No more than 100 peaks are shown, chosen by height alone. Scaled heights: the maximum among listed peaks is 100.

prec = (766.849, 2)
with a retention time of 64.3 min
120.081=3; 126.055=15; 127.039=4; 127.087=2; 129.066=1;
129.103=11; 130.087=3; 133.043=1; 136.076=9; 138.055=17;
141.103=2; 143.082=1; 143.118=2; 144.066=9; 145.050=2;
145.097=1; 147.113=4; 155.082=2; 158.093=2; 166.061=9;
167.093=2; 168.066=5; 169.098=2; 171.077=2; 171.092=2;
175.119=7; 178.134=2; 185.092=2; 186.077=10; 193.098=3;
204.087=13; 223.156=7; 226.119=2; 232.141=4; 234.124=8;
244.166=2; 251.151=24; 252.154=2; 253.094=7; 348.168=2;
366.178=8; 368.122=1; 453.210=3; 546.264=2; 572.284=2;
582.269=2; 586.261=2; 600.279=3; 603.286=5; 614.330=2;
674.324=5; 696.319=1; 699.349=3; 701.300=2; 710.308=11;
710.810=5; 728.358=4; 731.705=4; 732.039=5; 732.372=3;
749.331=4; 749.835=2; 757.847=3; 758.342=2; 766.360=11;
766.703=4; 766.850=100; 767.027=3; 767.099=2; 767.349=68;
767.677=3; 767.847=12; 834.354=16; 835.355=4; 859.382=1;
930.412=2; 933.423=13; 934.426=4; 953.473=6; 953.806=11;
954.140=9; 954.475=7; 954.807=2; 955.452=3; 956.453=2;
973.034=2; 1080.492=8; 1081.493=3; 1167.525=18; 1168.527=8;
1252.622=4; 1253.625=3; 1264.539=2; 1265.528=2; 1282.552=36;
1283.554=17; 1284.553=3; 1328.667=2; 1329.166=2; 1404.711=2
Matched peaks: y1 +R at 175.119, y2 +G at 232.141, y5 +GQE at 546.264, y6 +G at 603.286, y7 +A at 674.324, y8 +C(+57.02) at 834.354, y9 +V at 933.423, y10 +F at 1080.492, y11 +S at 1167.525, y12 +D at 1282.552, y13^2+ +H at 710.308, b2 +LH at 251.151, b3 +D at 366.178, b4 +S at 453.210, b5 +F at 600.279, b6 +V at 699.349, b7 +C(+57.02) at 859.382, b8 +A at 930.412, y1-NH3 at 158.093, y6-NH3 at 586.261, y12-H2O at 1264.539, y13-H2O^2+ at 701.300, b3-H2O at 348.168, b5-H2O at 582.269, a2 at 223.156, a5 at 572.284, precursor-H2O^2+ at 757.847, precursor^2+ at 766.850, int. AG at 129.066, int. HD at 253.094, F immonium at 120.081, C(cam) immonium at 133.043, b2 M+1 at 252.154, y13^2+ M+1 at 710.810, precursor^2+ M+1 at 767.349, precursor^2+ M+2 at 767.847, y8 M+1 at 835.355, y9 M+1 at 934.426, y10 M+1 at 1081.493, y11 M+1 at 1168.527, y12 M+1 at 1283.554, y12 M+2 at 1284.553
Candidate: LHDSFVC(+57.02)AGGQEGR - 99%
Theoretical neutral mass: 1531.6838 Da
Share of listed intensity explained: 63%
Protein: Phenoloxidase-activating factor 2 (733001, Q1HPQ5)
Organism: Bombyx mori
Precursor neutral mass: 1531.683 Da
Order taken from the database: G10-E12

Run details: Organism of origin: Bombyx mori. Recorded for this sample: extract: HILIC glycopeptide enrichment, trypsin in-solution digest. The protein sample was treated with trypsin for digestion. The peptide ions were fragmented by HCD; the mass spectrometer was Q Exactive HF.